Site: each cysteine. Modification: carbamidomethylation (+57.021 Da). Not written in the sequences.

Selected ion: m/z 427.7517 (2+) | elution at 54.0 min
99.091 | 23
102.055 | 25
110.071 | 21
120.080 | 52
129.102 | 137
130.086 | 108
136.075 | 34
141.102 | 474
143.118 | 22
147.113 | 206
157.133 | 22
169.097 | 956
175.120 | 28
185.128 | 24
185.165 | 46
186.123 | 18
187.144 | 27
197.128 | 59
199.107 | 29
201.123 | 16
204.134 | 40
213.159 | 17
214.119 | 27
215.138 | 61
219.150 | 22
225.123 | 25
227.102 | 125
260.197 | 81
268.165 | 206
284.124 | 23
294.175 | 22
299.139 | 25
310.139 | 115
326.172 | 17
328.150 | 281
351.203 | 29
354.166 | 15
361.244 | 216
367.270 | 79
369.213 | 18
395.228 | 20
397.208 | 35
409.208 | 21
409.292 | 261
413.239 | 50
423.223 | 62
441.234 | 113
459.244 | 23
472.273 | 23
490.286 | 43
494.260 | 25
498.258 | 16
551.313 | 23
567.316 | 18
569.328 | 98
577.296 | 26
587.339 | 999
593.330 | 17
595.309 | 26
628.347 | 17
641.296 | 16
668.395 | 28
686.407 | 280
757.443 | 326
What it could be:
  PAVPETLK (99%)
Modifications: none | Formula: C39H67N9O12 | Calculated mass: 853.4909 Da | Precursor mass error: -2.4 ppm | Backbone bonds with an ion: 7 of 7 | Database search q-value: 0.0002 | Protein: Large ribosomal subunit protein uL30 (RPL7, P18124) | Residues: 12-19 | Measured neutral mass: 853.489 Da | Peptide ends: one end was not made by the enzyme | Order not fixed by the main ion series: none
Assignments:
y1: 147.113
y2: 260.197
y3: 361.244
y4: 490.286
y5: 587.339
y5 2+: 294.175
y6: 686.407
y7: 757.443
b2: 169.097
b3: 268.165
b5: 494.260
b6: 595.309
y1-H2O: 129.102
y1-NH3: 130.086
y4-H2O: 472.273
y5-H2O: 569.328
y6-H2O: 668.395
b6-H2O: 577.296
a2: 141.102
a6: 567.316
int(TL-CO): 187.144
int(VP): 197.128
int(PE-CO): 199.107
int(TL): 215.138
int(PE): 227.102
int(PET-H2O): 310.139
int(VPE): 326.172
int(PET): 328.150
int(AVPE): 397.208
int(PETL): 441.234
E immonium: 102.055

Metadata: The analysed material came from Homo sapiens. The proteins were cleaved with trypsin. Tandem mass spectra were obtained on Orbitrap Fusion Lumos.